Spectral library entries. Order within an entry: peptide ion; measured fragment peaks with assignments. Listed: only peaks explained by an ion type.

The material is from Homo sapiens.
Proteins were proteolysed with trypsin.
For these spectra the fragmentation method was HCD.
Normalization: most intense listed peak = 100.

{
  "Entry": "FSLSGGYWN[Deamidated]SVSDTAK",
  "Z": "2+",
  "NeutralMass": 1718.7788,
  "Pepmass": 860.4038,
  "Mz": [120.0809, 136.0757, 147.1128, 159.0916, 201.1234, 207.1129, 217.0981, 218.1502, 235.1076, 319.1980, 330.1812, 417.2143, 434.2244, 435.2255, 521.2581, 620.3260, 684.3349, 694.3188, 707.3571, 712.3314, 743.3464, 822.3841, 851.3937, 990.4498, 1008.4634, 1171.5288, 1228.5486, 1285.5708, 1372.6025],
  "rel_int": [37, 25, 11, 12, 17, 16, 14, 8, 31, 11, 37, 9, 9, 12, 28, 15, 8, 10, 42, 7, 11, 100, 10, 8, 93, 23, 29, 48, 49],
  "ann": ["imm F", "imm Y", "y1", "imm W", "y2-NH3", "a2", "b2-H2O", "y2", "b2", "y3", "b3-H2O", "b4-H2O", "y4", "b4", "y5", "y6", "a7", "b7-H2O", "y7", "b7", "y14^2", "y8", "parent-H2O^2", "y9-H2O", "y9", "y10", "y11", "y12", "y13"]
}
Confidence: very strong